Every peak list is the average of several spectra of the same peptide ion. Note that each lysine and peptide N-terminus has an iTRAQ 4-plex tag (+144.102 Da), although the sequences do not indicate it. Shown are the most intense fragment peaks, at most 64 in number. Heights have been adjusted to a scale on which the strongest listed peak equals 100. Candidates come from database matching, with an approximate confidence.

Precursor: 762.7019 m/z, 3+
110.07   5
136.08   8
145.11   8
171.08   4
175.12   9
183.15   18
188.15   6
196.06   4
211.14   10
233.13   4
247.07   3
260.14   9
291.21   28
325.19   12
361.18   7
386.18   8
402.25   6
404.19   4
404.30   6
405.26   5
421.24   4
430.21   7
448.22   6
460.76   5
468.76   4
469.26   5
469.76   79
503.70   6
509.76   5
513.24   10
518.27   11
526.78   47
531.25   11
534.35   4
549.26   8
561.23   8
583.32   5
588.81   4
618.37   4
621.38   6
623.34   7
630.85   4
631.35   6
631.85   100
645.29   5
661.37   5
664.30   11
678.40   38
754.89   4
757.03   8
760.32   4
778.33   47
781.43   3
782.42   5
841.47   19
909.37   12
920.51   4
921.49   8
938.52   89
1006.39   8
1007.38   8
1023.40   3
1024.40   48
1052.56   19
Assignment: DTSTNDMDPLNPYGSSKR (prob. 99%)
Order taken from the database: N5-D6, S16-K17
Peak labels: immonium Y = 136.08, intact tag = 145.11, y1+ = 175.12, int. PL-CO = 183.15, int. PL = 211.14, int. DM = 247.07, b1+ = 260.14, int. PLN = 325.19, b2+ = 361.18, y6++ = 421.24, b3-H2O+ = 430.21, b3+ = 448.22, y7-H2O++ = 460.76, y7++ = 469.76, y8-NH3++ = 518.27, y8++ = 526.78, b4-H2O+ = 531.25, y3+ = 534.35, b4+ = 549.26, y9++ = 583.32, y4+ = 621.38, y10-NH3++ = 623.34, y10++ = 631.85, b5-H2O+ = 645.29, y5-NH3+ = 661.37, y5+ = 678.40, y12++ = 754.89, precursor-NH3+++ = 757.03, b6-H2O+ = 760.32, b6+ = 778.33, y6+ = 841.47, b7+ = 909.37, y7-H2O+ = 920.51, y7-NH3+ = 921.49, y7+ = 938.52, b8-H2O+ = 1006.39, b8-NH3+ = 1007.38, b8+ = 1024.40, y8+ = 1052.56

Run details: Taxon: Plasmodium falciparum. Method used for fragmentation: HCD.